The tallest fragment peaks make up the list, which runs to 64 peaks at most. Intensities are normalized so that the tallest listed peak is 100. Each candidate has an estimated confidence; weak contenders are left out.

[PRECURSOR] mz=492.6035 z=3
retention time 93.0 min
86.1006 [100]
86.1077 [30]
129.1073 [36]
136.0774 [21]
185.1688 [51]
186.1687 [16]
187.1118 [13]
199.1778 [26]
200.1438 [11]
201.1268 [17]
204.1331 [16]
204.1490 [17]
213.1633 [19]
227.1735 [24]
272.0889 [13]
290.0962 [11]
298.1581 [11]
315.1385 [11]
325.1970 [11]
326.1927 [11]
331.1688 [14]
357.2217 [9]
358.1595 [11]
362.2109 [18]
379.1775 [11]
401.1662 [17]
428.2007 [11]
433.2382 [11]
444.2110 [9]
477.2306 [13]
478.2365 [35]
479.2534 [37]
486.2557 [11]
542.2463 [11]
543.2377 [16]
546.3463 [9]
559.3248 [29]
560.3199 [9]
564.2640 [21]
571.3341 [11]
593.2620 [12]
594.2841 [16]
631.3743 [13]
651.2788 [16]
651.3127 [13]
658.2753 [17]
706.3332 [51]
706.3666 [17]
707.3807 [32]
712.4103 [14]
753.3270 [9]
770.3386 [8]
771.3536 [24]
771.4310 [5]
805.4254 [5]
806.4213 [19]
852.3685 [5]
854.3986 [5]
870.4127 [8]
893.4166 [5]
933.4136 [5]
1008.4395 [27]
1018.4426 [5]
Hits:
- LLIKDEISSDSAKG (confidence 0.90)
PTMs: none; Calculated mass: 1474.7879 Da; Mass error: +0.5 ppm; Backbone bonds with an ion: 8 of 13; Stretches of unproven order: I3-K4, D10-A12, K13-G14
What each peak is: 199.1778 (a2); 204.1331 (y2); 227.1735 (b2); 477.2306 (y5); 564.2640 (y6); 651.2788 (y7); 712.4103 (b6); 893.4166 (y9); 1008.4395 (y10)

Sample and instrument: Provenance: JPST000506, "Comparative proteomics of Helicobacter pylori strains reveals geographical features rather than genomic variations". Experimental condition: organism: Helicobacter pylori. enzyme=trypsin.